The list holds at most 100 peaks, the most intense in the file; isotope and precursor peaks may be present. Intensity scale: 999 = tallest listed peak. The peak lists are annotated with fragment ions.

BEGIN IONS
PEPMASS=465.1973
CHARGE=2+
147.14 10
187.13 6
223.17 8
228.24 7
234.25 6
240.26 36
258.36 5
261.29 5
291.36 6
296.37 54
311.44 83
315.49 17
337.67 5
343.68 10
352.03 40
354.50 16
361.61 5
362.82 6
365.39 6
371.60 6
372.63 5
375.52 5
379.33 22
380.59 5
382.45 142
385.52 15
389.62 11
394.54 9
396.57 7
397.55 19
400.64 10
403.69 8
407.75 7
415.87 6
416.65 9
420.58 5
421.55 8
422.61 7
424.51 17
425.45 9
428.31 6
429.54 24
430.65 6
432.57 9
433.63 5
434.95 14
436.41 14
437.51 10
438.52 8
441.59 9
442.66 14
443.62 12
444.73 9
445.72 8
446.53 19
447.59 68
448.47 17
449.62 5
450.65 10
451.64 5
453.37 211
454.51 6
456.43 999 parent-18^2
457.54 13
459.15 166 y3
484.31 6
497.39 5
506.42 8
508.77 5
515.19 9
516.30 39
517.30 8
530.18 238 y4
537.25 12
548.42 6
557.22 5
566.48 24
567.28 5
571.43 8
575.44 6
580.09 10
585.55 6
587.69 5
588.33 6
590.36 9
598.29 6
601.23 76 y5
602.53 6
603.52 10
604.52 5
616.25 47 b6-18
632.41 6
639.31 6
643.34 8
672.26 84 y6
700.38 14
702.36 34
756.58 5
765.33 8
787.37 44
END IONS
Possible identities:
* EQAAAYC[Methylthio]K: 99%
Modifications: methylthio (MMTS) blocking on C7
Elemental formula: C38H60N10O13S2
Theoretical neutral mass: 928.3783 Da
Error: +1.9 ppm
From protein: Selenide, water dikinase (BEMITA_LOCUS7191, A0A9P0AD62)
Residues: 275-282
Precursor neutral mass: 928.380 Da
Order not shown by the fragments: E1-Q2, Y6-K8

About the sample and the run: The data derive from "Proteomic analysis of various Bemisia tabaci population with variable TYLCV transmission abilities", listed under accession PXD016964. The biological source of the sample is Bemisia tabaci. The digestion used trypsin. Instrument = LTQ Orbitrap Velos. MS2 resolution: low (0.5 m/z tolerance).